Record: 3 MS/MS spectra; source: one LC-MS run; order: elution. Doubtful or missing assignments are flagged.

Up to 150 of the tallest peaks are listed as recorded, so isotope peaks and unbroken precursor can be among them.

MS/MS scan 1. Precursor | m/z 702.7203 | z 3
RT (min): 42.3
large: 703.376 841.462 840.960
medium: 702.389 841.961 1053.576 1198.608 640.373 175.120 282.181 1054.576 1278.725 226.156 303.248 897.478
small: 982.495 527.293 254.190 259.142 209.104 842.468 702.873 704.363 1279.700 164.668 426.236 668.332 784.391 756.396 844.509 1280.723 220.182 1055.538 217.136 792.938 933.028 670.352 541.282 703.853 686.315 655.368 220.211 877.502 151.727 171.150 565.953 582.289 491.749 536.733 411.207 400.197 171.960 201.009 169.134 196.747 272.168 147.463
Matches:
* SGPK[+56.0262]PFSAPKPQTSPSPK[+56.0262]R (low, 40%)
Precursor neutral mass: 2105.139 Da
Identified fragments:
* 175.12 = y1
* 272.17 = y4 2+
* 426.24 = b4
* 527.29 = b10 2+
* 640.37 = y5
* 670.35 = b6
* 840.96 = y15 2+
* 841.46 = y15 2+ isotope
* 841.96 = y15 2+ 2nd isotope
* 842.47 = y15 2+ 3rd isotope
* 933.03 = y16 2+
* 1053.58 = b10
* 1054.58 = b10 isotope
* 1278.73 = y11

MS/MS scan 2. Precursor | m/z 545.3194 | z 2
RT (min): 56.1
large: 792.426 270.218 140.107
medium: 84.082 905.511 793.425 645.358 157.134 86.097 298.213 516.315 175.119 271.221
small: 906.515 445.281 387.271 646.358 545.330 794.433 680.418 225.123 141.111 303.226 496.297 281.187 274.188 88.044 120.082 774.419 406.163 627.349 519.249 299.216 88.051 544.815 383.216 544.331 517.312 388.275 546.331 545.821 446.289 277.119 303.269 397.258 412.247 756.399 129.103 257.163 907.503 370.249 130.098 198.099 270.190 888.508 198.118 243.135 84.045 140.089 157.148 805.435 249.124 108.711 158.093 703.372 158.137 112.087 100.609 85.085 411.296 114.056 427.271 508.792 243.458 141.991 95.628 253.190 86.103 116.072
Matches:
* K[+56.0262]LFEELVR (fairly high, 85%)
Theoretical neutral mass: 1088.6230 Da; Share of listed intensity explained: 71%; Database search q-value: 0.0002; Protein: Isoform M1 of Pyruvate kinase PKM (PKM, P14618-2); Precursor neutral mass: 1088.624 Da
Identified fragments:
* 84.05 = Imm-E-H2O
* 86.10 = Imm-L/I
* 112.09 = Imm-R-NH3
* 120.08 = Imm-F
* 157.13 = a1
* 158.09 = y1-NH3
* 158.14 = a1 isotope
* 175.12 = y1
* 225.12 = internal EL-H2O
* 243.14 = internal EL
* 249.12 = internal FE-CO
* 257.16 = y2-NH3
* 270.22 = a2
* 271.22 = a2 isotope
* 274.19 = y2
* 277.12 = internal FE
* 281.19 = b2-NH3
* 298.21 = b2
* 299.22 = b2 isotope
* 370.25 = y3-NH3
* 387.27 = y3
* 388.28 = y3 isotope
* 406.16 = internal FEE
* 427.27 = b3-H2O
* 445.28 = b3
* 516.32 = y4
* 519.25 = internal LFEE
* 627.35 = y5-H2O
* 645.36 = y5
* 646.36 = y5 isotope
* 703.37 = b5
* 774.42 = y6-H2O
* 792.43 = y6
* 793.43 = y6 isotope
* 794.43 = y6 2nd isotope
* 905.51 = y7
* 906.52 = y7 isotope

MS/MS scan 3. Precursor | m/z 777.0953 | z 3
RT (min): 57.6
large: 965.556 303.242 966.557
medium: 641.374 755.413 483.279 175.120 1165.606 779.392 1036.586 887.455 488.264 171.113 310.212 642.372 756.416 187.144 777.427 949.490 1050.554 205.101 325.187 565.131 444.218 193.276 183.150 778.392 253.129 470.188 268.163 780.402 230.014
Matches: no confident match
Precursor neutral mass: 2328.264 Da

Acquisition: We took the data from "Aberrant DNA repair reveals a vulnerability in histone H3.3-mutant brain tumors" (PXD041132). The sample analysed here came from Homo sapiens. The sample: run type: blank. Protein cleavage by trypsin. Setup: Q Exactive HF, HCD.